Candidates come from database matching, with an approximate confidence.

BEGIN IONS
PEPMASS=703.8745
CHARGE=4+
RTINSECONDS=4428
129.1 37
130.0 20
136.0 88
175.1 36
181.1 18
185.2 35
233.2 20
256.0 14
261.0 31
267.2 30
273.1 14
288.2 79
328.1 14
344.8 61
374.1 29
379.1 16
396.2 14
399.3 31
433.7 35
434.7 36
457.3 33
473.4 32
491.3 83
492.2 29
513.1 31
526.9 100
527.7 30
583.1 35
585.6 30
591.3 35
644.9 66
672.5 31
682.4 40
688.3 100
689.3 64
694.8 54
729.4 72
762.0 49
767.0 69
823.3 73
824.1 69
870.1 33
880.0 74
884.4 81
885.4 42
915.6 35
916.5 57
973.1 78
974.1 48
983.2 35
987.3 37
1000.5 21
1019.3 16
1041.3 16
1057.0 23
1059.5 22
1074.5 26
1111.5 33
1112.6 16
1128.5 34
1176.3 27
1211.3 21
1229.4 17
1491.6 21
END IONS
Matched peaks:
y(1): 175.1
y(2): 288.2
y(5): 591.3
y(6): 688.3
y(6)²⁺: 344.8
y(8): 884.4
b(4): 513.1
b(9): 1128.5
b(10): 1229.4
b(15)²⁺: 915.6
a(2): 185.2
y(10) or b(19)²⁺: 1111.5
imm. Y: 136.0
y(8) 13C: 885.4
ID: VIYHLDEEETPYLVKVPVPSTDIR, probability 99%
PTMs: none | Formula: C129H202N30O40 | Calculated monoisotopic mass: 2811.4695 Da | Share of listed intensity explained: 27% | Bonds covered: 9 of 23 | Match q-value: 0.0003 | From protein: Segment polarity protein dishevelled homolog DVL-2-like isoform X1 (LOC108703580, A0A8J1MU08) | Location: 6-29 | Organism: Xenopus laevis | Measured neutral mass: 2811.469 Da | Residues the ladder does not order: V1-H4, L5-E9, P11-K15, P17-V18, S20-D22

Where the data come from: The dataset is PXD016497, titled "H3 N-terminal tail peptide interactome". The sample was taken from Xenopus laevis. Cleaved with trypsin. Acquisition: HCD on Orbitrap Fusion. Fragments were measured at unit resolution, so match them within 0.5 m/z.